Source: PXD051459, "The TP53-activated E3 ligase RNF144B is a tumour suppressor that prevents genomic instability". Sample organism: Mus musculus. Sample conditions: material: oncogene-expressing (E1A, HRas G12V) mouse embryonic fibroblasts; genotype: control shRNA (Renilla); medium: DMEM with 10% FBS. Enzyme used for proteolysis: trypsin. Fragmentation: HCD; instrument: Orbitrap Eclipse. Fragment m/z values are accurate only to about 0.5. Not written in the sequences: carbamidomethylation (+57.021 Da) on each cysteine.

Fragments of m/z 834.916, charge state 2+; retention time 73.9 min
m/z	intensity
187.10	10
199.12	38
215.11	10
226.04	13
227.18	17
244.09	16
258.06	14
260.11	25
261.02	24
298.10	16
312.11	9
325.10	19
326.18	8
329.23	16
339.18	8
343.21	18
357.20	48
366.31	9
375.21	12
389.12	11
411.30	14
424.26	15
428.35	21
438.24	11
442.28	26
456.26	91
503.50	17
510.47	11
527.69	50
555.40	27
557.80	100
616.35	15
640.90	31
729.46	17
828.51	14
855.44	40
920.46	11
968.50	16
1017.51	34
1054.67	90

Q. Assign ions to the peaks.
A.
375.21 → y3 +EAR
616.35 → y5 +LQ
729.46 → y6 +L
828.51 → y7 +V
1054.67 → y9 +PE
527.69 → y9^2+
640.90 → y11^2+ +PE
260.11 → b3 +GAM
389.12 → b4 +E
357.20 → y3-18

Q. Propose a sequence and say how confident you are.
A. GAMEPEPEVLLQEAR
Confidence: 0.99

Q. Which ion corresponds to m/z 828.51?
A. The ion y7 accounts for m/z 828.51: the last 7 residues (VLLQEAR), charge 1+.

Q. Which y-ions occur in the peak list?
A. y3, y5, y6, y7, y9 and y11.

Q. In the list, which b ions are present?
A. b3 and b4.

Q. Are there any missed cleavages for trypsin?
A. No missed sites.